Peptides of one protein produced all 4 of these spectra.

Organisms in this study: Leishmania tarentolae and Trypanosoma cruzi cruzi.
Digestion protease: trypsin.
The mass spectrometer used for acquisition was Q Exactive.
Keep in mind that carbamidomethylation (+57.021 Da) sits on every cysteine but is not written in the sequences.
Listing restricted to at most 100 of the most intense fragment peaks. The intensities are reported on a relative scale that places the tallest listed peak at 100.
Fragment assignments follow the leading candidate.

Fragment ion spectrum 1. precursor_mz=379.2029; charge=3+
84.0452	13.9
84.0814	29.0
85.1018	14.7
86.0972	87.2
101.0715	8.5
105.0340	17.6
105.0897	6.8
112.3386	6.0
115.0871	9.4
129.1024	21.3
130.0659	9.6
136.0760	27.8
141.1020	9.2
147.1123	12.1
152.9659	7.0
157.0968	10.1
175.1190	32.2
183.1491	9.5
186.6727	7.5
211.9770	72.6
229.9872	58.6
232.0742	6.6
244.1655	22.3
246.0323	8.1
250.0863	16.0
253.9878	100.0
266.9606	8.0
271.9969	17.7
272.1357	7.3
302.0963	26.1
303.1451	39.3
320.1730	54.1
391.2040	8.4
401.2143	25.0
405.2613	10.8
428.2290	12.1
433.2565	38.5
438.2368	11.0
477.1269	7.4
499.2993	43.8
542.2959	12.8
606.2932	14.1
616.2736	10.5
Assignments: 147.1123 y1 +K, 244.1655 y2 +P, 391.2040 y3 +M(+15.99), 606.2932 y5 +SQ, 320.1730 b2 +YR, 433.2565 b3 +I, 129.1024 y1-H2O, 542.2959 y5-CH4SO, 303.1451 b2-NH3, 405.2613 a3, 84.0452 immonium Q-NH3, 84.0814 immonium K-NH3, 86.0972 immonium L/I, 101.0715 immonium Q, 136.0760 immonium Y
Top hit: YRIPSQM(+15.99)PK
How sure: confident
Other possibilities: nothing close

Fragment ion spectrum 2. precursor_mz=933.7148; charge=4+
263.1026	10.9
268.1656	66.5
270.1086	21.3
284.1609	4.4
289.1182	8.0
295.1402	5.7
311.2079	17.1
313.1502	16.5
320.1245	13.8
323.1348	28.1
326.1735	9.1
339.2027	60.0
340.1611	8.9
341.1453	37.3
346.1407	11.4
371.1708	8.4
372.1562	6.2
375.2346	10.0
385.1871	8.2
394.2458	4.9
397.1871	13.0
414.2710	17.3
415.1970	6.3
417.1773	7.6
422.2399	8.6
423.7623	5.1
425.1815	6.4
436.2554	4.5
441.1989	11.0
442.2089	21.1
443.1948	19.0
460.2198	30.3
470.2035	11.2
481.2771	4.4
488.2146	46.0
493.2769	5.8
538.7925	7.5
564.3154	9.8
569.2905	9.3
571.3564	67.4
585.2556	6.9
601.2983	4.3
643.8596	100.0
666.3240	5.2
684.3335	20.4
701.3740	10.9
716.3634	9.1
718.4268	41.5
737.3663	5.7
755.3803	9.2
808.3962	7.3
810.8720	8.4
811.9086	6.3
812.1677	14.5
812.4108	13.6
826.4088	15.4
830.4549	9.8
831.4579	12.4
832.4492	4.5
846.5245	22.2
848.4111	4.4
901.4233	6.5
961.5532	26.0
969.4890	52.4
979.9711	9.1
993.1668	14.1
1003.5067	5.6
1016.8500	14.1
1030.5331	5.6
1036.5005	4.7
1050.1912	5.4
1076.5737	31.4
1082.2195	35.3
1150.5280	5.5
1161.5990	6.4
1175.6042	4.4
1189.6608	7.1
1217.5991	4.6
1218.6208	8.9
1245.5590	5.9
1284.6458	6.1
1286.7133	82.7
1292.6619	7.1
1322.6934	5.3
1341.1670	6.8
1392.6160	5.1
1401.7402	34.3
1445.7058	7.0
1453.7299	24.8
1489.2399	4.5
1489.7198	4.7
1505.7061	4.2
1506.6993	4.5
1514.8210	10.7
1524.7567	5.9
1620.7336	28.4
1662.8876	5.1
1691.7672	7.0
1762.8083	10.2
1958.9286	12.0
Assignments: 375.2346 y3 +SIR, 571.3564 y5 +PV, 718.4268 y6 +F, 846.5245 y7 +K, 423.7623 y7++, 961.5532 y8 +D, 481.2771 y8++, 1076.5737 y9 +D, 538.7925 y9++, 1189.6608 y10 +I, 1286.7133 y11 +P, 643.8596 y11++, 1401.7402 y12 +D, 701.3740 y12++, 1514.8210 y13 +I, 831.4579 y14++ +F, 1003.5067 y17++ +TNE, 1161.5990 y20++ +STK, 1218.6208 y21++ +N, 1341.1670 y23++ +NM, 1453.7299 y25++ +PQ, 969.4890 y25+++, 1489.2399 y26++ +A, 993.1668 y26+++, 1524.7567 y27++ +A, 1016.8500 y27+++, 1082.2195 y29+++ +PV, 263.1026 b2 +FD, 320.1245 b3 +G, 417.1773 b4 +P, 488.2146 b5 +A, 684.3335 b7 +PV, 755.3803 b8 +A, 826.4088 b9 +A, 470.2035 b5-H2O, 666.3240 b7-H2O, 737.3663 b8-H2O, 808.3962 b9-H2O, 460.2198 a5, 268.1656 int(APV), 270.1086 int(DGP), 284.1609 int(PVS), 326.1735 int(IDP), 339.2027 int(APVA), 340.1611 int(PQN), 341.1453 int(DGPA), 436.2554 int(PAPVA), 441.1989 int(DPID), 564.3154 int(PVAAPQ), 569.2905 int(PIDDK), 716.3634 int(PIDDKF)
Top hit: FDGPAPVAAPQNMNSTKTNEFIDPIDDKFPVSIR
How sure: confident
Other possibilities: nothing close

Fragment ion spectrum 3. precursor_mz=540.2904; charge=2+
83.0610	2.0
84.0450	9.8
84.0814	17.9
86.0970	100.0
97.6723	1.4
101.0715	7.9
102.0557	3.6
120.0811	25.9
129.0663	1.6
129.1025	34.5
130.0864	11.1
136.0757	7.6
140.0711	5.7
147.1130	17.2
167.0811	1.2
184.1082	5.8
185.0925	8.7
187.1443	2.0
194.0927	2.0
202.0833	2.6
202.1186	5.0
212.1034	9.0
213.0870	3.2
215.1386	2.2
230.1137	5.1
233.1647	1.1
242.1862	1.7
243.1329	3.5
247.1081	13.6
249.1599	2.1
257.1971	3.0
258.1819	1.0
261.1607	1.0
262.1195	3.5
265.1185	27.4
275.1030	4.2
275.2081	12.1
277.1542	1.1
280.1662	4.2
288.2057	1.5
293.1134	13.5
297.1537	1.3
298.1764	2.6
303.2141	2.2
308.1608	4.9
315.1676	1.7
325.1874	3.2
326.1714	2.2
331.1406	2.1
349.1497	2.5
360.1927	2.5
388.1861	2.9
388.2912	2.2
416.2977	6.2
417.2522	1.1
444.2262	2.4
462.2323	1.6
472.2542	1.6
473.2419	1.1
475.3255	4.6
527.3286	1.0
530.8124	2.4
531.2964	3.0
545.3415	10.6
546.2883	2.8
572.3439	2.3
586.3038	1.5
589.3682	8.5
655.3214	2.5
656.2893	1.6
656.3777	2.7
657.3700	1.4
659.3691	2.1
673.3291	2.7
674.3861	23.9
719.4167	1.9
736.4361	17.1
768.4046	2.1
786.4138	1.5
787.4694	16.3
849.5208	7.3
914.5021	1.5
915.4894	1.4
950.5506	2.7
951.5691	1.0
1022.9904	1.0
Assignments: 147.1130 y1 +K, 303.2141 y2 +R, 416.2977 y3 +L, 545.3415 y4 +E, 674.3861 y5 +E, 787.4694 y6 +I, 293.1134 b2 +EY, 129.1025 y1-H2O, 130.0864 y1-NH3, 527.3286 y4-H2O, 656.3777 y5-H2O, 275.1030 b2-H2O, 388.1861 b3-H2O, 102.0557 a1, 265.1185 a2, 215.1386 int(IE-CO), 243.1329 int(IE), 249.1599 int(YI-CO), 277.1542 int(YI), 84.0450 immonium E-H2O, 84.0814 immonium K-NH3, 86.0970 immonium L/I, 136.0757 immonium Y
Top hit: EYIEELRK
How sure: confident
Other possibilities: nothing close
Likely co-fragmented peptide: QTIFNSIKK [z=2] - 230.1137 b2, 275.2081 y2, 388.2912 y3, 475.3255 y4, 589.3682 y5, 736.4361 y6, 849.5208 y7

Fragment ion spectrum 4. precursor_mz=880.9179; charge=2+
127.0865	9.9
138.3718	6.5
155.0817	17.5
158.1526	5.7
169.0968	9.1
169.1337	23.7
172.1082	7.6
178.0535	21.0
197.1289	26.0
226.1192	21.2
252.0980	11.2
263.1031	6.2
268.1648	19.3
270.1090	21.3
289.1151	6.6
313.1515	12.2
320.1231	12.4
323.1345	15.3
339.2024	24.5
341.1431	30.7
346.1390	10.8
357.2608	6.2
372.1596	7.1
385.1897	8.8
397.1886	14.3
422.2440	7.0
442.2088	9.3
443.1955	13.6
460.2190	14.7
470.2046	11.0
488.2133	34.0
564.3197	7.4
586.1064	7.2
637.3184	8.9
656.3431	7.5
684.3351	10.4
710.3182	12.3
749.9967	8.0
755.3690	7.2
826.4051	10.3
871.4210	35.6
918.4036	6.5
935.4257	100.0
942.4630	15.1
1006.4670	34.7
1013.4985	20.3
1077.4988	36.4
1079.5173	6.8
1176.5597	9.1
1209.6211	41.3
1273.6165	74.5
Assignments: 710.3182 y6, 935.4257 y8 +PQ, 1006.4670 y9 +A, 1077.4988 y10 +A, 1176.5597 y11 +V, 1273.6165 y12 +P, 637.3184 y12++, 263.1031 b2 +FD, 320.1231 b3 +G, 488.2133 b5 +PA, 684.3351 b7 +PV, 755.3690 b8 +A, 826.4051 b9 +A, 871.4210 y8-CH4SO, 918.4036 y8-NH3, 942.4630 y9-CH4SO, 1013.4985 y10-CH4SO, 1209.6211 y12-CH4SO, 470.2046 b5-H2O, 460.2190 a5, 656.3431 a7, 127.0865 int(GP-CO), 155.0817 int(GP), 169.0968 int(PA), 169.1337 int(PV-CO), 197.1289 int(PV), 226.1192 int(PQ), 268.1648 int(APV), 270.1090 int(DGP), 339.2024 int(APVA), 341.1431 int(DGPA)
Top hit: FDGPAPVAAPQNM(+15.99)NSTK
How sure: confident
Other possibilities: nothing close

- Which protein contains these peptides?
  Uncharacterized protein (LtaPh_3300100, A0A640KW45, Leishmania tarentolae).

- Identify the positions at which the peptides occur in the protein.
  YRIPSQMPK (14-22), FDGPAPVAAPQNMNSTK (23-39), FDGPAPVAAPQNMNSTKTNEFIDPIDDKFPVSIR (23-56), EYIEELRK (112-119).

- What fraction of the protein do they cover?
  51 out of 505 residues (10%).